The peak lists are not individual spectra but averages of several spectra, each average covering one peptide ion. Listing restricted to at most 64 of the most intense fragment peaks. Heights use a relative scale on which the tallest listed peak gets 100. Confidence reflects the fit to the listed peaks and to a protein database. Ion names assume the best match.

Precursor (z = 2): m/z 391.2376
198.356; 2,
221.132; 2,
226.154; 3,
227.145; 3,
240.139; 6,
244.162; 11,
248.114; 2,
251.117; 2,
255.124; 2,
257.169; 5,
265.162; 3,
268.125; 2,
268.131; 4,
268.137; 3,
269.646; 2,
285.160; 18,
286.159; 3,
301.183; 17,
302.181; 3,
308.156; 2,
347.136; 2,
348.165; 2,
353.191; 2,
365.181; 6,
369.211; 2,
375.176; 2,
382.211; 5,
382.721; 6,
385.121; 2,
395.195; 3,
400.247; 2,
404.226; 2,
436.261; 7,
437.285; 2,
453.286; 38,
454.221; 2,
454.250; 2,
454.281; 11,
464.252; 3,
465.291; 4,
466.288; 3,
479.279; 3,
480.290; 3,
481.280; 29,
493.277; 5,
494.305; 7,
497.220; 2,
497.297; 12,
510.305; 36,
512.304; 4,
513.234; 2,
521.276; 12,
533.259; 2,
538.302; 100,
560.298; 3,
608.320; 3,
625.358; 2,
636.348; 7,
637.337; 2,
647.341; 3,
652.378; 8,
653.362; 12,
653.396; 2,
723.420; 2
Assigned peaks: {"244.162": "y2+", "301.183": "y3+", "400.247": "y4+", "497.297": "y5+", "625.358": "y6+", "285.160": "b2+", "382.211": "b3+", "481.280": "b4+", "538.302": "b5+", "226.154": "y2-H2O+", "608.320": "y6-NH3+", "268.137": "b2-NH3+", "365.181": "b3-NH3+", "464.252": "b4-NH3+", "521.276": "b5-NH3+", "257.169": "a2+", "453.286": "a4+", "510.305": "a5+", "382.721": "parent-NH3++", "286.159": "b2+ 13C", "302.181": "y3+ 13C"}
Assignment: RQPVGPK (firm, 98%)
PTMs: none | Matched intensity: 68% | Residues whose order the peaks leave open: P6-K7

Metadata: The biological source of the sample is Zea mays. Fragmentation used: CID.